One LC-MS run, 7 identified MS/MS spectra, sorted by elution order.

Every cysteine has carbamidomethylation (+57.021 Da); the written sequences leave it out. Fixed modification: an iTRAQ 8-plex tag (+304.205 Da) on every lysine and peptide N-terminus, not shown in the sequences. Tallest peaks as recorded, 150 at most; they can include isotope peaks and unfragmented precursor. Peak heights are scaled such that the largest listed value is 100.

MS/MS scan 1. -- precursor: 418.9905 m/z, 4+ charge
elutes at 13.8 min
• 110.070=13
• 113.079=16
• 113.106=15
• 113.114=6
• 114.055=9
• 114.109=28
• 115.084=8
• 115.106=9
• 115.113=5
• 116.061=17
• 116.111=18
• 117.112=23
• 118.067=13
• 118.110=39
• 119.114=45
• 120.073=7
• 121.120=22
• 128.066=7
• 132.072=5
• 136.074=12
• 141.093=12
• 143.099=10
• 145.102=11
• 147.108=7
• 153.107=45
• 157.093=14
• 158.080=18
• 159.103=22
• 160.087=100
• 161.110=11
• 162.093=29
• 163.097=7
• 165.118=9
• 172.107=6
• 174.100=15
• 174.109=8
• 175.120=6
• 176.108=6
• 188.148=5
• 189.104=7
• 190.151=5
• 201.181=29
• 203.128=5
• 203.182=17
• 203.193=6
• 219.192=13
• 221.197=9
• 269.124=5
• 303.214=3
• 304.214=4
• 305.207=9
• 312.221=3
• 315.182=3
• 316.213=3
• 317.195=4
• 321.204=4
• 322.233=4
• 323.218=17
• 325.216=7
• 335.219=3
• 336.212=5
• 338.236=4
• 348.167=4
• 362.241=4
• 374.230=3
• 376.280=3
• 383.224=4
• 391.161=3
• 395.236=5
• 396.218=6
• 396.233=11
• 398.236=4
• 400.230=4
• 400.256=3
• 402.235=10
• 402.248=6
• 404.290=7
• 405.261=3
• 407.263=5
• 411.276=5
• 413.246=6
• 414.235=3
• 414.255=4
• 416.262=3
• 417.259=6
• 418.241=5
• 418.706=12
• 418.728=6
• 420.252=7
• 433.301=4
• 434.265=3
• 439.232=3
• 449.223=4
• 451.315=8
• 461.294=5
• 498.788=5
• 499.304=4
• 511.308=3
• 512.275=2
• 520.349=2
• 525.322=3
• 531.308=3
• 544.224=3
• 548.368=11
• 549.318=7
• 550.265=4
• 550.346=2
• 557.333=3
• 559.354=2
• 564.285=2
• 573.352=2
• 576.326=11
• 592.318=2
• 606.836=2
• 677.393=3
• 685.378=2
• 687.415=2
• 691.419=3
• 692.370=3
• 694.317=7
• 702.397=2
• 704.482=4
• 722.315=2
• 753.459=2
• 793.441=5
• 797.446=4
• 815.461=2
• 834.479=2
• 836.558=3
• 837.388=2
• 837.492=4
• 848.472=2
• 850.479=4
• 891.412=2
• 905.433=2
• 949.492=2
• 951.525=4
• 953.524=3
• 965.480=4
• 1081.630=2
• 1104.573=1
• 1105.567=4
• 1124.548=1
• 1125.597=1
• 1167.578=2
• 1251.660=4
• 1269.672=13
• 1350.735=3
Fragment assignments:
tag reporter	119.114
tag reporter	118.110
tag reporter	114.109
tag reporter	117.112
tag reporter	121.120
tag reporter	116.111
tag reporter	113.106
y8	1269.672
immonium Y	136.074
b3	576.326
y2	548.368
tag reporter	115.106
y1	451.315
y6^2+	549.318
tag reporter	113.114
y4^2+	417.259
b2	461.294
y5^2+	498.788
tag reporter	115.113
a2	433.301
y8-H2O	1251.660
y3	704.482
a1	376.280
y7^2+	606.836
b7	1125.597
Assignment: VGDTYERPK (prob. 90%)
Modifications: only the fixed ones
Formula: C60[13C]14H121N19[15N]2O22
Calculated monoisotopic mass: 1671.9405 Da
Bond coverage: 8 of 8
Protein's organism: Mus musculus

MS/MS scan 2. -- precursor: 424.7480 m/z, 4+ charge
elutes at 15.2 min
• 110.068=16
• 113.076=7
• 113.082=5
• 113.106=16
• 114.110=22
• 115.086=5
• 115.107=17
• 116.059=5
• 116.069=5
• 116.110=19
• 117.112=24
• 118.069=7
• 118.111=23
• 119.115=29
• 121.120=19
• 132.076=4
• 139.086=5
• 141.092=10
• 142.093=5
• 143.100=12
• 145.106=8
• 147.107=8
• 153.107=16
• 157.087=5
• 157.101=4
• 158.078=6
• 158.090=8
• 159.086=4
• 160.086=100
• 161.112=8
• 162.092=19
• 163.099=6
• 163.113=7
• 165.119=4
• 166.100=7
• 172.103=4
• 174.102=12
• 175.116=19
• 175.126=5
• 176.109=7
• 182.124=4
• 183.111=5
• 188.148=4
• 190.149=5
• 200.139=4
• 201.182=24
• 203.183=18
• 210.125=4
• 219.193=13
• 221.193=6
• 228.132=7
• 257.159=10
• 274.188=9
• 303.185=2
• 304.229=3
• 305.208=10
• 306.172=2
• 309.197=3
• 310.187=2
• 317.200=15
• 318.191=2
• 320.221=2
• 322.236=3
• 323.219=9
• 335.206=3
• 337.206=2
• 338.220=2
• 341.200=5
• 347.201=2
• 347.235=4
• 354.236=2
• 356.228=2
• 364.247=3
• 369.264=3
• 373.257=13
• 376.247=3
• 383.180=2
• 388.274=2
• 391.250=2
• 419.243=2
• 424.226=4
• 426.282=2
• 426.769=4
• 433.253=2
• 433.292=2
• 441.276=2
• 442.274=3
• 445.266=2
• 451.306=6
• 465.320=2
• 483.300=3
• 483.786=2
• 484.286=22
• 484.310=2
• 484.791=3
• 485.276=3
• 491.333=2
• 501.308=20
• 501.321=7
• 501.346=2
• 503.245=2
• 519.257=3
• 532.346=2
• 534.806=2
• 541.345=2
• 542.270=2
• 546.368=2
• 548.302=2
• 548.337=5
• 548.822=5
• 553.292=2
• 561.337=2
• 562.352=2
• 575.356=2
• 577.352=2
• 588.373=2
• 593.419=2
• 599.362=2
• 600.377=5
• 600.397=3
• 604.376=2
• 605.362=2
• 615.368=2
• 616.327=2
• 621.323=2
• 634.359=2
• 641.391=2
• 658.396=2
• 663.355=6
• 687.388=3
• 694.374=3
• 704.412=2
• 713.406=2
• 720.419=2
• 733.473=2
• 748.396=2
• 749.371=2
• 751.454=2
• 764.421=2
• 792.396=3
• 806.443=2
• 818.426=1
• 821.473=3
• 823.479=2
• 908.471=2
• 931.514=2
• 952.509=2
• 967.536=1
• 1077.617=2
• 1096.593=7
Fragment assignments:
tag reporter	119.115
tag reporter	117.112
tag reporter	118.111
b3^2+	484.286
tag reporter	114.110
y4	501.308
tag reporter	116.110
tag reporter	121.120
y1	175.116
tag reporter	115.107
tag reporter	113.106
y3	373.257
y2-NH3	257.159
intact tag	305.208
y2	274.188
y1-NH3	158.090
b4	1096.593
y6^4+	183.111
y5	600.377
b2^2+	426.769
b1^2+	369.264
y4-H2O	483.300
b3^2+ M+1	484.791
y3-NH3	356.228
Assignment: KDDEVQVVR (prob. 99%)
Modifications: only the fixed ones
Formula: C59[13C]14H126N20[15N]2O23
Calculated monoisotopic mass: 1694.9777 Da
Bond coverage: 8 of 8

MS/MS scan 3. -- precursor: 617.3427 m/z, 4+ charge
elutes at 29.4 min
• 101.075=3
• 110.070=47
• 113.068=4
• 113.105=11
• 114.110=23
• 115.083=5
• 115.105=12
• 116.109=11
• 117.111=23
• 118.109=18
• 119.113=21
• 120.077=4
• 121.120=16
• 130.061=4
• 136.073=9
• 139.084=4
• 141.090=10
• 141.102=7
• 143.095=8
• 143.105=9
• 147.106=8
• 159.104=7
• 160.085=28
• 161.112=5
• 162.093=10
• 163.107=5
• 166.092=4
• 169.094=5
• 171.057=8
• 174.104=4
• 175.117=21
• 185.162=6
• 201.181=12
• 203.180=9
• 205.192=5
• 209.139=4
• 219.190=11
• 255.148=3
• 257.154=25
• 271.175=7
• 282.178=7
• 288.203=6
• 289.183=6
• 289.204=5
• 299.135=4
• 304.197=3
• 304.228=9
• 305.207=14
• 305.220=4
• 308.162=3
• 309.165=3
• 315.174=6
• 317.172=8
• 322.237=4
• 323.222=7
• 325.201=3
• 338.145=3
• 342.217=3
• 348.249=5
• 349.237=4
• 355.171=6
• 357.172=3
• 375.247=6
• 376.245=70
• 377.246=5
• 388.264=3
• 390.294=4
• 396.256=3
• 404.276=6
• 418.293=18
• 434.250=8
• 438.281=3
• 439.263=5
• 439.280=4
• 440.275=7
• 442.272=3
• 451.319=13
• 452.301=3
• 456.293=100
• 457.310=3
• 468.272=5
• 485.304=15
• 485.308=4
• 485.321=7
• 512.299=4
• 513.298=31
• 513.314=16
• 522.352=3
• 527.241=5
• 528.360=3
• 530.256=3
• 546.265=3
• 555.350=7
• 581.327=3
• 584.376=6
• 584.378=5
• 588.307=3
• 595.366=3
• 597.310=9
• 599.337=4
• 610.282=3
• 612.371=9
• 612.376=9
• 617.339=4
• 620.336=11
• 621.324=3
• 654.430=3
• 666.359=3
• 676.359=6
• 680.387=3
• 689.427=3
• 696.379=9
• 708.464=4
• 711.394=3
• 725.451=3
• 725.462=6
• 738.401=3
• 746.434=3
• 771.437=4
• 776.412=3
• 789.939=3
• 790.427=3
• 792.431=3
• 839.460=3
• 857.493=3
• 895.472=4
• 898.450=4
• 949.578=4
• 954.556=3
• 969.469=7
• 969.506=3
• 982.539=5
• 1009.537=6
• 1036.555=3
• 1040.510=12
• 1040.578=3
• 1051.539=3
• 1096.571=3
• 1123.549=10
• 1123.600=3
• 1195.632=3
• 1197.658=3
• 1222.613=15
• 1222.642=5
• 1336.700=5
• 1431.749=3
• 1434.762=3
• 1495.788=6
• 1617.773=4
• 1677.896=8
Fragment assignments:
y4	456.293
b1	376.245
immonium H	110.070
b2^2+	257.154
tag reporter	114.110
tag reporter	117.111
y1	175.117
tag reporter	119.113
tag reporter	118.109
b2	513.314
tag reporter	121.120
tag reporter	115.105
tag reporter	113.105
tag reporter	116.109
b3	612.376
b13-H2O	1677.896
y2-NH3	271.175
y2	288.203
b4	725.462
y14	1495.788
a1	348.249
b1 M+1	377.246
y4-NH3	439.263
y12-NH3	1336.700
y9	982.539
a3	584.378
y7	771.437
a2	485.308
internal PNS	299.135
b13-H2O^2+	839.460
y4-H2O	438.281
y3-NH3	342.217
Assignment: AHVIVM[+15.9949]AATNRPNSIDPALR (prob. 99%)
Modifications: oxidation on M6
Formula: C99[13C]7H180N33[15N]O31S
Calculated monoisotopic mass: 2465.3480 Da
Bond coverage: 10 of 19
Protein's organism: Mus musculus

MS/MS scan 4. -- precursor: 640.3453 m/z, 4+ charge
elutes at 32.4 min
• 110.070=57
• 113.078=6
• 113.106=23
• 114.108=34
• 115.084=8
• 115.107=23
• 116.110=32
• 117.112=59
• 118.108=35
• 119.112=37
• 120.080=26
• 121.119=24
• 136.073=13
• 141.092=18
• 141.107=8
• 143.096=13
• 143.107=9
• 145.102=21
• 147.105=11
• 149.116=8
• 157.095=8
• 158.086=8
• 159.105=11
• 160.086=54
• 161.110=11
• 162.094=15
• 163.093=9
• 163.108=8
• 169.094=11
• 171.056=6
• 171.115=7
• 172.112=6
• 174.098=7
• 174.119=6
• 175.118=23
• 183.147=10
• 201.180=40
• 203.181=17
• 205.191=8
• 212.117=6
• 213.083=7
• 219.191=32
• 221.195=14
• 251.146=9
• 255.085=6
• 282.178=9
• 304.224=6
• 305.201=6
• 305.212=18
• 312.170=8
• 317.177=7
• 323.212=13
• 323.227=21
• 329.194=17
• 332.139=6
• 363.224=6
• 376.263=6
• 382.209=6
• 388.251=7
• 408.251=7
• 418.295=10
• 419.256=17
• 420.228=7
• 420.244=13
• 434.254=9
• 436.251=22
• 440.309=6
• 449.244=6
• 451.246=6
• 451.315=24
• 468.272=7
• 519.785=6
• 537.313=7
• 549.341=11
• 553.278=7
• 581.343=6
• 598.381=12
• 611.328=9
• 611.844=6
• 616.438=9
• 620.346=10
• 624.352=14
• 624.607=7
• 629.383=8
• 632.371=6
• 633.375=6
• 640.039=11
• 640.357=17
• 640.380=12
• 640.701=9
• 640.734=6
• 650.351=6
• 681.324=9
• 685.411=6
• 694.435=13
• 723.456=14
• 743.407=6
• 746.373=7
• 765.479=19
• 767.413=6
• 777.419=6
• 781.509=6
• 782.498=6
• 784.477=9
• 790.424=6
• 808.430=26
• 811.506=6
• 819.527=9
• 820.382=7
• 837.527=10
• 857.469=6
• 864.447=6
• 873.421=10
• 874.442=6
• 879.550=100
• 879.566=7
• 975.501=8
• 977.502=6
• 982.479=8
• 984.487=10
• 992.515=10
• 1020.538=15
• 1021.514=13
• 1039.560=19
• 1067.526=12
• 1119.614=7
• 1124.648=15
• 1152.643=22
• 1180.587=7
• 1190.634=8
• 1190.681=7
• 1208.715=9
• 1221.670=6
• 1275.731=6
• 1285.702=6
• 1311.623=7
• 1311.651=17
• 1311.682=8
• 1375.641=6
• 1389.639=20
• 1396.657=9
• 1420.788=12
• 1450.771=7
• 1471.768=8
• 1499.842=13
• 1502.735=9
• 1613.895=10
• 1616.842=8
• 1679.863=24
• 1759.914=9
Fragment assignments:
y8	879.550
tag reporter	117.112
tag reporter	119.112
tag reporter	118.108
tag reporter	114.108
tag reporter	116.110
tag reporter	121.119
b12	1679.863
tag reporter	113.106
tag reporter	115.107
y1	175.118
b1	436.251
y7-NH3	765.479
intact tag	305.212
precursor^4+	640.357
y3	329.194
precursor-CH4SO^4+	624.352
y6-NH3	694.435
y5	598.381
y13	1420.788
b2	549.341
y11	1208.715
y3-NH3	312.170
y4-NH3	468.272
precursor-CH4SO^4+ M+1	624.607
a1	408.251
y11-H2O	1190.681
y5-NH3	581.343
b3-CH4SO	632.371
b4	767.413
y7	782.498
Assignment: MIM[+15.9949]ATNRPDTLDPALLRPGR (prob. 90%)
Modifications: oxidation on M3
Formula: C102[13C]7H188N33[15N]O32S2
Calculated monoisotopic mass: 2557.3776 Da
Bond coverage: 10 of 19
Protein's organism: Mus musculus

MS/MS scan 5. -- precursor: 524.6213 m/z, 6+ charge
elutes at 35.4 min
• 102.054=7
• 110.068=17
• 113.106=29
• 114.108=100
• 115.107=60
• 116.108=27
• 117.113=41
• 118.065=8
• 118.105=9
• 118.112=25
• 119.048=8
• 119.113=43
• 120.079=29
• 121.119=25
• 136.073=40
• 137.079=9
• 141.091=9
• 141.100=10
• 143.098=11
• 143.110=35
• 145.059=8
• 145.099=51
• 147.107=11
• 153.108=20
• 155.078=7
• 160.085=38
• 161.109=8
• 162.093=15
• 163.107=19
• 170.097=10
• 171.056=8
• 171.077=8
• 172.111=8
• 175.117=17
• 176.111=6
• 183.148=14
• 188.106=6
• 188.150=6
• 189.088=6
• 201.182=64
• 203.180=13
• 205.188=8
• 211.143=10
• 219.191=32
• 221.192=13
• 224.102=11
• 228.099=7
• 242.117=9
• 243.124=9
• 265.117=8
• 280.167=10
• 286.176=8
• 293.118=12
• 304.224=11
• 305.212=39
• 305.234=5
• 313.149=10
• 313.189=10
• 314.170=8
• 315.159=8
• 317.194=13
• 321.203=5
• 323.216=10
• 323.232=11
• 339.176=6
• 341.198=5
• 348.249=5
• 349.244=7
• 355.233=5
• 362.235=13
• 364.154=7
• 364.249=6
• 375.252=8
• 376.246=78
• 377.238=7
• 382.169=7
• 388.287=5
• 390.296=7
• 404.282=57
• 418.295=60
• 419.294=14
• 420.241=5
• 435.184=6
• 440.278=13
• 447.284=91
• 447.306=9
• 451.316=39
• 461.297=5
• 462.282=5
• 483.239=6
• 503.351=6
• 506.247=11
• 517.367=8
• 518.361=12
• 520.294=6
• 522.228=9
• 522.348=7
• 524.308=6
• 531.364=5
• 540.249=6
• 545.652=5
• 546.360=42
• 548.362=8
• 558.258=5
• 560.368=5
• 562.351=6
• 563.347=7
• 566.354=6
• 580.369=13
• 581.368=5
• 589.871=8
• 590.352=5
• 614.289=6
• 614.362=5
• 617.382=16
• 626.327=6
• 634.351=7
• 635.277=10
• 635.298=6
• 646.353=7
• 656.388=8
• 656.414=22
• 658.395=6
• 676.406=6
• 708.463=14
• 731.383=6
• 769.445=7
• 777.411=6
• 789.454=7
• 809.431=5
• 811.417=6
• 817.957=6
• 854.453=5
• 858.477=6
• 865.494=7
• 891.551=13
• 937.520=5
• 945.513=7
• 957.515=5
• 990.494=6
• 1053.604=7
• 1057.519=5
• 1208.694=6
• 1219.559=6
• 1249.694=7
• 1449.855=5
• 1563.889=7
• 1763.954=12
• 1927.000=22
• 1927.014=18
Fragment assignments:
tag reporter	114.108
b2	447.284
b1	376.246
tag reporter	115.107
tag reporter	119.113
b3	546.360
tag reporter	117.113
immonium Y	136.073
intact tag	305.212
tag reporter	113.106
tag reporter	116.108
tag reporter	118.112
tag reporter	121.119
y13	1927.014
y1	175.117
y3	708.463
a3	518.361
y12	1763.954
y5^3+	313.189
internal PSGA	313.149
tag reporter	118.105
internal EAL	314.170
immonium E	102.054
b6-H2O	769.445
b8	945.513
y10	1563.889
y11^2+	817.957
y5	937.520
a1	348.249
y11-NH3^2+	809.431
Assignment: AAVPSGASTGIYEALELRDNDKTR (prob. 90%)
Modifications: only the fixed ones
Formula: C121[13C]14H224N38[15N]2O45
Calculated monoisotopic mass: 3141.6880 Da
Bond coverage: 11 of 23

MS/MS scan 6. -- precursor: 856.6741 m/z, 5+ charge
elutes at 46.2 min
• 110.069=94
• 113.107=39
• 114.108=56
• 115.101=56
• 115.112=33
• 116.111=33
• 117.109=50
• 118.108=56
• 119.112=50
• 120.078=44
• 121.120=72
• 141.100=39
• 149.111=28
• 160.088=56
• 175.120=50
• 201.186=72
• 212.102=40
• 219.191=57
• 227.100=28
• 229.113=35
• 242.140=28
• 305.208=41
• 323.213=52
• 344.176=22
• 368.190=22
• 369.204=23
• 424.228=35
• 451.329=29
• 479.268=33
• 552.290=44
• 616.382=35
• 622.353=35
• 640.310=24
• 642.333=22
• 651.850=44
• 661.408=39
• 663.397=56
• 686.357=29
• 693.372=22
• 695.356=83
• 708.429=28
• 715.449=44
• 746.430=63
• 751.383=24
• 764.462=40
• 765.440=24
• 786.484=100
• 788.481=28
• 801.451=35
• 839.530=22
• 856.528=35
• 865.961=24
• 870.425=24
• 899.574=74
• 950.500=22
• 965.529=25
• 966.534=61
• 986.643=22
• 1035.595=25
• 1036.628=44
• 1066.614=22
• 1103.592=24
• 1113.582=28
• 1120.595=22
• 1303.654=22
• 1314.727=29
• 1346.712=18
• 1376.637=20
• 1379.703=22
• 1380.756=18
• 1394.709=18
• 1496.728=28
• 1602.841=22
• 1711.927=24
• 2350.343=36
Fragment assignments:
y7	786.484
immonium H	110.069
b11^2+	695.356
y8	899.574
tag reporter	121.120
b5-H2O	746.430
b7	966.534
tag reporter	114.108
tag reporter	118.108
b4	663.397
y1	175.120
tag reporter	117.109
tag reporter	119.112
b8^2+	552.290
b10^2+	651.850
y6	715.449
y9	1036.628
internal PN	212.102
b5	764.462
tag reporter	113.107
y18	2350.343
y5	616.382
b13^2+	801.451
tag reporter	115.112
tag reporter	116.111
b2	479.268
b11-H2O^2+	686.357
b14^2+	865.961
b8	1103.592
b19^2+	1120.595
y22-NH3^2+	1380.756
Assignment: SSLATMAHAQSLVEAQPNVDKLVEDHLAVQSLIR (prob. 90%)
Modifications: only the fixed ones
Formula: C172[13C]14H312N52[15N]2O58S
Calculated monoisotopic mass: 4278.3256 Da
Bond coverage: 17 of 33
Protein's organism: Mus musculus

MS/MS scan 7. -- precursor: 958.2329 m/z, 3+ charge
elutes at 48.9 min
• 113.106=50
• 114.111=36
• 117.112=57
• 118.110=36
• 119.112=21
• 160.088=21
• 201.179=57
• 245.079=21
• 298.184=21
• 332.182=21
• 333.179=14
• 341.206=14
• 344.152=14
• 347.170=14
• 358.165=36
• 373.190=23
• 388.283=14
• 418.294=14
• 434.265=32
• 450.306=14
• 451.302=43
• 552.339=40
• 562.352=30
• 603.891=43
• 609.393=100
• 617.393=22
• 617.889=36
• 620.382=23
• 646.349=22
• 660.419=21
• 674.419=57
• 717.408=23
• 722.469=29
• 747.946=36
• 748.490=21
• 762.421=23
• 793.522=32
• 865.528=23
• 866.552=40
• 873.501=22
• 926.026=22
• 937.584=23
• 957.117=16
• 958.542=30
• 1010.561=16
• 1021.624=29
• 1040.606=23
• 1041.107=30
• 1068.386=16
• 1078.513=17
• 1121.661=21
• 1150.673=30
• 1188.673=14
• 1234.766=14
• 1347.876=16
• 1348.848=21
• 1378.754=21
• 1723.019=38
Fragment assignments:
y3	609.393
tag reporter	117.112
b7^2+	674.419
tag reporter	113.106
b5-H2O^2+	552.339
b2	866.552
b10	1723.019
b6^2+	617.889
tag reporter	114.111
tag reporter	118.110
y5	793.522
b13^2+ M+1	1041.107
y8	1150.673
y4	722.469
y7	1021.624
b13^2+	1040.606
b3	937.584
tag reporter	119.112
b5	1121.661
y10	1378.754
b6	1234.766
Assignment: EKAPSIIFIDELDAIGTK (prob. 99%)
Modifications: only the fixed ones
Formula: C110[13C]21H218N29[15N]3O38
Calculated monoisotopic mass: 2871.6725 Da
Bond coverage: 11 of 17
Protein's organism: Mus musculus

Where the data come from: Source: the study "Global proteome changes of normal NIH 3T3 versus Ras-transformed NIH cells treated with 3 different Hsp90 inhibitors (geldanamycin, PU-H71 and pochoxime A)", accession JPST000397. The sample was taken from Mus musculus. Sample conditions: material: cultured fibroblast cells; time: 24 h treatment; medium: DMEM with 10% fetal bovine serum; mixed in run: normal NIH-3T3 and Ras-transformed NIH-3T3 cells treated with vehicle (DMSO), geldanamycin, PU-H71 or pochoxime A. Digestion protease: trypsin. The experiment used TripleTOF 5600 as its mass spectrometer.